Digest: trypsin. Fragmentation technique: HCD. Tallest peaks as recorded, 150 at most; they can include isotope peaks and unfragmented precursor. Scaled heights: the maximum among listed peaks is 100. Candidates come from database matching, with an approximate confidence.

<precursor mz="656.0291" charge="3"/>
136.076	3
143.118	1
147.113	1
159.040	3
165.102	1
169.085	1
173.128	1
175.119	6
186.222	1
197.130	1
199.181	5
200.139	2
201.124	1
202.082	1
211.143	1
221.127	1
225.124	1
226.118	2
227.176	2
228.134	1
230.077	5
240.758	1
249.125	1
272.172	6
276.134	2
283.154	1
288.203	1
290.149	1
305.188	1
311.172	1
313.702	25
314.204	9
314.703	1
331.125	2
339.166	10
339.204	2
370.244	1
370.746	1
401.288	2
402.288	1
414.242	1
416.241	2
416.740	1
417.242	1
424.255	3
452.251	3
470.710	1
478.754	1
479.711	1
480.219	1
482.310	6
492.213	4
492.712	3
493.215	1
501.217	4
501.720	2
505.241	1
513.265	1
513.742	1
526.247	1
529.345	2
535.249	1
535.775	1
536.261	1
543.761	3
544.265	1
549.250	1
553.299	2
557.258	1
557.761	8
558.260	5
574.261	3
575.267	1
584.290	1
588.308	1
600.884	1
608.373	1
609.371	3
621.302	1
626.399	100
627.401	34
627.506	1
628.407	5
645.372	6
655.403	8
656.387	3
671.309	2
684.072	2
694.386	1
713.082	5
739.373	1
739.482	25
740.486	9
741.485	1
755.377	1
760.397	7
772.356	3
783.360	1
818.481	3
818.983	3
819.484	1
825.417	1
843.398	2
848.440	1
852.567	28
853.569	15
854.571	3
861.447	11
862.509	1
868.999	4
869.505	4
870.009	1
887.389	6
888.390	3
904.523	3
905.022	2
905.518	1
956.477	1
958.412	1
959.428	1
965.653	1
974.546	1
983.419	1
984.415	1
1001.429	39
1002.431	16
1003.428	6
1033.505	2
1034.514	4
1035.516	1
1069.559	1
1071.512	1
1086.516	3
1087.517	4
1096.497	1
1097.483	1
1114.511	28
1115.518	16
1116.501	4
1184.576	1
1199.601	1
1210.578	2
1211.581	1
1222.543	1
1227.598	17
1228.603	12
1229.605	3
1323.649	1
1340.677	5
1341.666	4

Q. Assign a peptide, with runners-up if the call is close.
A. [+43.0058]-DATSRPTDNILIPQLIR
Estimated confidence: 99%

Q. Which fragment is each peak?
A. 159.040 b1, 175.119 y1, 199.181 int(IL-CO), 200.139 int(NI-CO), 202.082 a2, 211.143 int(IP), 226.118 int(PQ), 227.176 int(IL), 228.134 int(NI), 230.077 b2, 288.203 y2, 305.188 y5-NH3^2, 313.702 y5^2, 314.204 y5^2 M+1, 314.703 y5^2 M+2, 331.125 b3, 339.204 int(IPQ), 370.244 y6^2, 370.746 y6^2 M+1, 401.288 y3, 402.288 y3 M+1, 492.213 b9-H2O^2, 492.712 b9-H2O^2 M+1, 493.215 b9-H2O^2 M+2, 501.217 b9^2, 501.720 b9^2 M+1, 529.345 y4, 549.250 b10-NH3^2, 557.761 b10^2, 558.260 b10^2 M+1, 574.261 b5, 575.267 b5 M+1, 609.371 y5-NH3, 626.399 y5, 627.401 y5 M+1, 628.407 y5 M+2, 671.309 b6, 739.482 y6, 740.486 y6 M+1, 741.485 y6 M+2, 772.356 b7, 818.481 y14^2, 818.983 y14^2 M+1, 819.484 y14^2 M+2, 852.567 y7, 853.569 y7 M+1, 854.571 y7 M+2, 868.999 y15^2, 869.505 y15^2 M+1, 870.009 y15^2 M+2, 887.389 b8, 888.390 b8 M+1, 904.523 y16^2, 905.022 y16^2 M+1, 905.518 y16^2 M+2, 965.653 y8, 983.419 b9-H2O, 984.415 b9-H2O M+1, 1001.429 b9, 1002.431 b9 M+1, 1003.428 b9 M+2, 1086.516 a10, 1096.497 b10-H2O, 1097.483 b10-NH3, 1114.511 b10, 1115.518 b10 M+1, 1199.601 a11, 1210.578 b11-NH3, 1211.581 b11-NH3 M+1, 1227.598 b11, 1228.603 b11 M+1, 1229.605 b11 M+2, 1323.649 b12-NH3, 1340.677 b12